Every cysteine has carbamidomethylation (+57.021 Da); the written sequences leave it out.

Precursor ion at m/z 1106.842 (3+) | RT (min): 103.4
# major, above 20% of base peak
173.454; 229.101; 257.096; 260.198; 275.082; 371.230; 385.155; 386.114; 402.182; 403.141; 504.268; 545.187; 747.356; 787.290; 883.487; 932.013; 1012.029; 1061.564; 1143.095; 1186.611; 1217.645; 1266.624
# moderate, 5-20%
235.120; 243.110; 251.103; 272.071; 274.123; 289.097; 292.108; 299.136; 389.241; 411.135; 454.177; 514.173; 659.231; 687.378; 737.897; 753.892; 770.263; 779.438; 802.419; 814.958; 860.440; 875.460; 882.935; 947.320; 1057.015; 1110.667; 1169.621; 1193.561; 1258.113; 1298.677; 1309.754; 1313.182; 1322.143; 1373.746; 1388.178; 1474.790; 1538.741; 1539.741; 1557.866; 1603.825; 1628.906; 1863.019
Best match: CIQCNQ(-17.03)CSYVCPHAAIRPFLINEDELK
Reliability: 0.30
Not ruled out: CIQCN(-17.03)QCSYVCPHAAIRPFLINEDELK (prob. 0.25); CIQ(-17.03)CNQCSYVCPHAAIRPFLINEDELK (prob. 0.20); none of these (prob. 0.25)
The doubt is over which residue is modified.
Identified fragments, taking the likeliest candidate: 260.198 = y2, 389.241 = y3, 504.268 = y4, 747.356 = y6, 860.440 = y7, 1217.645 = y10, 1373.746 = y11, 687.378 = y11^2+, 1557.866 = y13, 779.438 = y13^2+, 1628.906 = y14, 814.958 = y14^2+, 883.487 = y15^2+, 1863.019 = y16, 932.013 = y16^2+, 1012.029 = y17^2+, 1061.564 = y18^2+, 1143.095 = y19^2+, 1186.611 = y20^2+, 1266.624 = y21^2+, 1322.143 = y22^2+, 274.123 = b2, 402.182 = b3, 787.290 = b6, 947.320 = b7, 371.230 = y3-H2O, 1258.113 = y21-NH3^2+, 385.155 = b3-NH3, 545.187 = b4-NH3, 659.231 = b5-NH3, 770.263 = b6-NH3, 235.120 = internal-PH, 251.103 = internal-SY, 272.071 = internal-Q(-17.03)C, 275.082 = internal-CN, 289.097 = internal-QC, 386.114 = internal-CNQ(-17.03), 403.141 = internal-QCN, 411.135 = internal-CSY, 514.173 = internal-QCNQ(-17.03)

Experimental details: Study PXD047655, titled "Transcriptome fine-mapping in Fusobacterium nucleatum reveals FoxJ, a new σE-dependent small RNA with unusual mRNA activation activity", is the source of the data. The origin of the sample is Fusobacterium nucleatum subsp. nucleatum ATCC 23726. Recorded for this sample: strain: ATCC 23726; material: cells; genome: NZ_CP028109.1. Proteolysis: trypsin. Fragmentation: HCD; instrument: Orbitrap Fusion.